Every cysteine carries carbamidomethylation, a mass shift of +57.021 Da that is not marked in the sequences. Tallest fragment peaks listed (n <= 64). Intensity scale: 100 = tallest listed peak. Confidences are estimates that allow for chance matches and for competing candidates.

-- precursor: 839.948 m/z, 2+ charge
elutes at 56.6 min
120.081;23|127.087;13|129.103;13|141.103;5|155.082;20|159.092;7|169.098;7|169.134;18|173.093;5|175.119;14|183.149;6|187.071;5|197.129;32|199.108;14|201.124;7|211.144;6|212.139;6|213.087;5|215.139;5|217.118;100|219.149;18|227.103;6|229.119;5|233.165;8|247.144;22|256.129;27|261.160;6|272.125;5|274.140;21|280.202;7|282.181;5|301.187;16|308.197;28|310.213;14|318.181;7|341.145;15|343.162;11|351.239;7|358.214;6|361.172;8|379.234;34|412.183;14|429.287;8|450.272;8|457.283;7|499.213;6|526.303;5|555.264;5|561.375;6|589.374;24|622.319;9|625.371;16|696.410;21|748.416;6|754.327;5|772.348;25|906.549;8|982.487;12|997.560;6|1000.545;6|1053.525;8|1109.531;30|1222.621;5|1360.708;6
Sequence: FLPVLPMTTNEAAFK, 90%
Chemical formula: C79H123N17O21S
Cleavages seen: 5 of 14
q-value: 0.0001
Species: Frankia alni
Neutral mass: 1677.881 Da
Order taken from the database: F1-L2, P6-T9, N10-K15
Explained peaks: 1109.531 y10; 120.081 F immonium; 129.103 y1-H2O; 233.165 a2; 429.287 a4; 457.283 b4; 1000.545 b9; 358.214 b3; 261.160 b2; 1222.621 y11; 555.264 y10²⁺

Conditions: organism=Frankia alni ACN14a. Sample details: strain: ACN14a. The digesting enzyme was trypsin. The data come from Q Exactive.